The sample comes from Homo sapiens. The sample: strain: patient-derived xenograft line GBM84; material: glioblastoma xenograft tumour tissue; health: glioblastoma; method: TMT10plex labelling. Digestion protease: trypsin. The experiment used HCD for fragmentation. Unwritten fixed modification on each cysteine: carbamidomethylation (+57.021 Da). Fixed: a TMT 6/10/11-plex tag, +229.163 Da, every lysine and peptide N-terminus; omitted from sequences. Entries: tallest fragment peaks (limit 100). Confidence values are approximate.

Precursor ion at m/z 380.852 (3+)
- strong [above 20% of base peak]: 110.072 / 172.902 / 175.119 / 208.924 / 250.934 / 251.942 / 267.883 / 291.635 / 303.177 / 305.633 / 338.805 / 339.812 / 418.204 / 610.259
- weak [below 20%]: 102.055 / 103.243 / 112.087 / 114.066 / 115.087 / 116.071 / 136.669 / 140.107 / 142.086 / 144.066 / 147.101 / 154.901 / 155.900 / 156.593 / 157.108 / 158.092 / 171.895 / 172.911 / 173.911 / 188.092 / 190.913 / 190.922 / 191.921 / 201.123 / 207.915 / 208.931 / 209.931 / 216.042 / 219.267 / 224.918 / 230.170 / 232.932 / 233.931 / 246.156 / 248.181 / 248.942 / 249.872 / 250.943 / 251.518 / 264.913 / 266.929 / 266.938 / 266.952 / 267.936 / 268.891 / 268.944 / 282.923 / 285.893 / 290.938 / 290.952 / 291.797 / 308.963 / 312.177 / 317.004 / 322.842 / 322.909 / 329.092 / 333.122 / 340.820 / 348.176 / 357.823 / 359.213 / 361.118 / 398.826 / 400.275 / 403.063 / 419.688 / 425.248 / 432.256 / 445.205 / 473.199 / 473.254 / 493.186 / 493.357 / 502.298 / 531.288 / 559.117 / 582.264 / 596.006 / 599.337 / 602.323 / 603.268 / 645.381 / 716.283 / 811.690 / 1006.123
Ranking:
* Y[Phospho]HIDGAR [confident]
Mods: phosphorylation on Y1
Calculated mass: 1139.5328 Da
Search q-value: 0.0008
From protein: Lymphocyte cytosolic protein 2 (LCP2, Q13094)
Protein's organism: Homo sapiens
Stretches of unproven order: none
Fragment ions: y3 (303.177), y1 (175.119), imm(H) (110.072), y4 (418.204), b2 (610.259), b2++ (305.633), b1 (473.199), a2 (582.264), imm(Y(ph)) (216.042), y1-NH3 (158.092), cleaved tag (230.170), y5 (531.288), imm(R-NH3) (112.087), a1 (445.205), y2 (246.156), y1-H2O (157.108), b4++ (419.688)